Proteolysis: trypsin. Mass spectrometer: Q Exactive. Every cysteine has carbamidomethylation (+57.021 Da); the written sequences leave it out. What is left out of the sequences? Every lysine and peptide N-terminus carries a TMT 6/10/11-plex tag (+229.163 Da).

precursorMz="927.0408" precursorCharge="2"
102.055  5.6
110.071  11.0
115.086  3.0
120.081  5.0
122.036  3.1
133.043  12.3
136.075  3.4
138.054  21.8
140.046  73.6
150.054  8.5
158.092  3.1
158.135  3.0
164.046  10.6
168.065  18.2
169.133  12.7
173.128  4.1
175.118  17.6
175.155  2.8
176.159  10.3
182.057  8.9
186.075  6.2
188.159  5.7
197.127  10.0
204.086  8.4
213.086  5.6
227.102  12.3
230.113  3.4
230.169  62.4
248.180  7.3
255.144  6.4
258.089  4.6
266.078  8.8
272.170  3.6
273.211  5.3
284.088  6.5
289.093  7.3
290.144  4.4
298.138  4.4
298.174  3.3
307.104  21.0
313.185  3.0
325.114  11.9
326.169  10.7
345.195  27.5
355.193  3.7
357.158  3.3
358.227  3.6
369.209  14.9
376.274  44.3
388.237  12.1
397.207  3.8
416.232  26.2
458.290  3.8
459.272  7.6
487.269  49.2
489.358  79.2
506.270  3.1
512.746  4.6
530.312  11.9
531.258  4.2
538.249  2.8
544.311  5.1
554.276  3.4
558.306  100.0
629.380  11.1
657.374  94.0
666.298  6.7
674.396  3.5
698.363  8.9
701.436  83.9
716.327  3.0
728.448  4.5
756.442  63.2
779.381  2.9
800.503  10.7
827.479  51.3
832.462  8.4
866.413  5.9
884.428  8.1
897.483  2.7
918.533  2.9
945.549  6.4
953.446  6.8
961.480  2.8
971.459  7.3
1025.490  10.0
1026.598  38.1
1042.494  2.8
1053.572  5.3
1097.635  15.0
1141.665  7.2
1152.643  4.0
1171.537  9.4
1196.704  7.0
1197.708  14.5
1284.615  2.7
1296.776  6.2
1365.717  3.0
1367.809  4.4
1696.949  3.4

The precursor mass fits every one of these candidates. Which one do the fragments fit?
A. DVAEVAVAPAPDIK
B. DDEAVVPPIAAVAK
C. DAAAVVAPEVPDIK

Option C, DAAAVVAPEVPDIK.

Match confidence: 99%
Identified fragments: 102.055 [imm(E)], 169.133 [internal-VP-CO], 197.127 [internal-VP], 213.086 [internal-PD], 227.102 [internal-PE], 230.169 [intact tag], 298.138 [internal-APE], 313.185 [internal-AAAV], 326.169 [internal-PEV], 345.195 [b1], 376.274 [y1], 388.237 [a2], 397.207 [internal-VAPE], 416.232 [b2], 459.272 [a3], 487.269 [b3], 489.358 [y2], 530.312 [a4], 538.249 [internal-PEVPD], 558.306 [b4], 629.380 [a5], 657.374 [b5], 701.436 [y4], 728.448 [a6], 756.442 [b6], 800.503 [y5], 827.479 [b7], 918.533 [precursor-NH3(2+)], 1026.598 [y7], 1053.572 [b9], 1097.635 [y8], 1152.643 [b10], 1196.704 [y9]